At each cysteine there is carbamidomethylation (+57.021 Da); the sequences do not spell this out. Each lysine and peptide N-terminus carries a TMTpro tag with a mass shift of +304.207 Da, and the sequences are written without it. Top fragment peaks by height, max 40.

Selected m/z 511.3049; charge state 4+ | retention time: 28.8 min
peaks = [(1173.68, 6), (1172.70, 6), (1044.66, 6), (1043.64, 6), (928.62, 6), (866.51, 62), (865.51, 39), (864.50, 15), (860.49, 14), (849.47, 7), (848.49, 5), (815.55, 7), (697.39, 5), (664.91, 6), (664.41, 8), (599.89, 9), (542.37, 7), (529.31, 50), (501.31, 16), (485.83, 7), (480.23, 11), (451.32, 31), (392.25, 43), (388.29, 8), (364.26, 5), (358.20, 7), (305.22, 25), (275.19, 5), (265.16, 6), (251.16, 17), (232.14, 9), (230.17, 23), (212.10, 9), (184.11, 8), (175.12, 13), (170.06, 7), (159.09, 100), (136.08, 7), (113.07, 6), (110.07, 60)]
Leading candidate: SHWEDLSKK
Certainty: 99%
Next best: none close
Calculated mass: 2041.1778 Da
Bond coverage: 7 of 8
Protein match: Microtubule-actin cross-linking factor 1, isoforms 1/2/3/4 (Macf1, Q9QXZ0)
Position in protein: 4846-4854
Neutral mass: 2041.190 Da
Order not fixed by the main ion series: S7-K8
Ions assigned:
m/z 159.09: imm. W
m/z 110.07: imm. H
m/z 529.31: b2
m/z 392.25: b1
m/z 451.32: y1
m/z 305.22: whole tag
m/z 501.31: a2
m/z 480.23: b5 2+
m/z 599.89: y5 2+
m/z 664.41: y6 2+
m/z 358.20: b3 2+
m/z 485.83: y3 2+
m/z 542.37: y4 2+
m/z 265.16: b2 2+
m/z 364.26: a1

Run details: The sample under study is from Mus musculus. Recorded for this sample: material: medial prefrontal cortex. Enzymatic digestion was performed using trypsin. Run on Orbitrap Fusion Lumos.